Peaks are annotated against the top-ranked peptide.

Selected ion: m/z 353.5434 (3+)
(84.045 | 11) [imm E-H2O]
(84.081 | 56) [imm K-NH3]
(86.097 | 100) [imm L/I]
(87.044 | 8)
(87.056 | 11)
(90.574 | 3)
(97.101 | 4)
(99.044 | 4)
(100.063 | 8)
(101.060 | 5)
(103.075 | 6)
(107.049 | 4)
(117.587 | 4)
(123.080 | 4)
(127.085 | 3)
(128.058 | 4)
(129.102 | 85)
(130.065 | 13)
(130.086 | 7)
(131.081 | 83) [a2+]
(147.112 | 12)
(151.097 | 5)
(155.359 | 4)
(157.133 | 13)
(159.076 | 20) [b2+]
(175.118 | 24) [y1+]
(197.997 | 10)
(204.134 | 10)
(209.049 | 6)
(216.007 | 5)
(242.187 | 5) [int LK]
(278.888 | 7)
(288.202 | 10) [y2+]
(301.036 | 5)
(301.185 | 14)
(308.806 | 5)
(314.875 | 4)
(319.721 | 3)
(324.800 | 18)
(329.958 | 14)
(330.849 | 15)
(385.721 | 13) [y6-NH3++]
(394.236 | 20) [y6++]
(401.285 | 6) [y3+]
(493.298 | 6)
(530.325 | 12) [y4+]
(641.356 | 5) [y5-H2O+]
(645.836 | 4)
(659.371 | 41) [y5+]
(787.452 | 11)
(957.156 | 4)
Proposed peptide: SALKEELLR (99%)
Mods: none
Calculated monoisotopic mass: 1057.6132 Da
Mass error: -4.5 ppm
Share of listed intensity explained: 54%
Source protein: CHASE3 domain-containing protein (NITMOv2_4532, A0A0K2GJ01)
Residues: 47-55
Observed mass: 1057.608 Da
Residues whose order the peaks leave open: S1-A2

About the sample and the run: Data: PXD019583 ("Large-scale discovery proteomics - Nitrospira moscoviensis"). The sample is from Nitrospira moscoviensis. The sample: run type: fraction series; strain: M-1; genome: NZ_CP011801.1; material: cells; medium: NOB mineral salts medium with nitrite; setting: membrane bioreactor, steady state; extract: soluble protein fraction, high pH reversed-phase fractionated; fraction: high pH fraction 2. Proteolytic enzyme: trypsin. These spectra were measured on Q Exactive.